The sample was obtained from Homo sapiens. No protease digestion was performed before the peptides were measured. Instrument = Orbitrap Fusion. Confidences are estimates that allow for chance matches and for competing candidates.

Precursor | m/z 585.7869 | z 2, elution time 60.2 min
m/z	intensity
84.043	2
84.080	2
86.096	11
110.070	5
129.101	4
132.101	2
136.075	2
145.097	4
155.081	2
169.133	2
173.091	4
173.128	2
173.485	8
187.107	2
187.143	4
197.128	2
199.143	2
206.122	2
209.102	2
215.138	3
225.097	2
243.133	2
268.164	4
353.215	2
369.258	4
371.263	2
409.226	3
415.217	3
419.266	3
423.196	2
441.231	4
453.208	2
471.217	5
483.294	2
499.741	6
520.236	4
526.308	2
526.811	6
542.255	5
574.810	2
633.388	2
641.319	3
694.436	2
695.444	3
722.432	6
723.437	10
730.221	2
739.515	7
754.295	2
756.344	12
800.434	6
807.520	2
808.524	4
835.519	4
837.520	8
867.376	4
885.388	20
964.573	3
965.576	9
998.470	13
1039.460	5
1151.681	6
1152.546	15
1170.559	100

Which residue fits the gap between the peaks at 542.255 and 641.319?
The interval measures 99.064 and matches valine (V), residue mass 99.068.

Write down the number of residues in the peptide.
A total of 11 residues.

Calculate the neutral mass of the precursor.
1169.559 Da, calculated as (m/z − 1.00728) × 2.

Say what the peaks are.
132.101 → y1 +L
471.217 → y4 +HSD
542.255 → y5 +A
641.319 → y6 +V
756.344 → y7 +D
885.388 → y8 +E
998.470 → y9 +L
499.741 → y9²⁺
173.091 → b2 +AT
415.217 → b4 +LE
1039.460 → b10
520.236 → b10²⁺
453.208 → y4-H2O
867.376 → y8-H2O
155.081 → b2-H2O
268.164 → b3-H2O
145.097 → a2
1170.559 → parent
423.196 → internal-DVAH
84.043 → E-H2O immonium
86.096 → L/I immonium
110.070 → H immonium

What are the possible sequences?
ATLEDVAHSDL
Posterior probability: 0.99

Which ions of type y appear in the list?
y1, y4, y5, y6, y7, y8 and y9.

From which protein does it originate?
Putative GTP-binding protein 6 (GTPBP6, O43824), residues 367 to 377.

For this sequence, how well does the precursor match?
theoretical_mz=585.7855; error=+2.4 ppm.